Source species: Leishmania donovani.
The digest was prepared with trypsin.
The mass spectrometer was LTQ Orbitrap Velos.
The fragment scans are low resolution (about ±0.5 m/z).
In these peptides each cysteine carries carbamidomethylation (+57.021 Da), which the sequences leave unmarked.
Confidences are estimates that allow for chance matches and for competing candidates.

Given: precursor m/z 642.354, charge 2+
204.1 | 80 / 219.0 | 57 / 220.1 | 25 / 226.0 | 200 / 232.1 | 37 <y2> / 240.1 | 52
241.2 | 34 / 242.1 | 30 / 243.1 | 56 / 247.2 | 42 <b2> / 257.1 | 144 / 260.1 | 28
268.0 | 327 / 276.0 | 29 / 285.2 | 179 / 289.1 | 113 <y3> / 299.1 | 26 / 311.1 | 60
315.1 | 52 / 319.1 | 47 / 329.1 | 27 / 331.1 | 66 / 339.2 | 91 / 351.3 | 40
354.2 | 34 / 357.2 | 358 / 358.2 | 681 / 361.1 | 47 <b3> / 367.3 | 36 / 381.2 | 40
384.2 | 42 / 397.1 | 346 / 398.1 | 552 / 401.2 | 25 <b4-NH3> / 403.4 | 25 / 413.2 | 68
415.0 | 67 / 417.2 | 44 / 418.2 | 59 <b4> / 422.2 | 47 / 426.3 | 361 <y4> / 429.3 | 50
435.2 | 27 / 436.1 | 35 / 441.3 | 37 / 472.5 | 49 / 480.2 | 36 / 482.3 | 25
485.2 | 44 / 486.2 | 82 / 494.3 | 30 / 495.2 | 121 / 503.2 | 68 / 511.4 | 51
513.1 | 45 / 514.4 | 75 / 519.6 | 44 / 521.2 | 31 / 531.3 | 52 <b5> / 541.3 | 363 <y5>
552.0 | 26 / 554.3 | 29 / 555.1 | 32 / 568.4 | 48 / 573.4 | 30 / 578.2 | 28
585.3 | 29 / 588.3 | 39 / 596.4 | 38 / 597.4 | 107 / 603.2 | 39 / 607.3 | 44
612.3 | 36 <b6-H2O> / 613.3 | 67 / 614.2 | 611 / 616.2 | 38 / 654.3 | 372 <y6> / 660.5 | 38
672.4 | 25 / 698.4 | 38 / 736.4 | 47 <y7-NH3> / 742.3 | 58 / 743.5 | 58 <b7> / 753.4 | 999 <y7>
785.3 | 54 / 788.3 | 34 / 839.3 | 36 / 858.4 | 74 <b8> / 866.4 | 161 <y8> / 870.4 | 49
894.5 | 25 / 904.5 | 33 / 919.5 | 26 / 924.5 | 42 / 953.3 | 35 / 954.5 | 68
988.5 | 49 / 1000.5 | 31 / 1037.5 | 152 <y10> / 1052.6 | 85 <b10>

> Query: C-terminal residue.
R, that is, arginine.

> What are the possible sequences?
FVNGIVLDHGGR [0.99]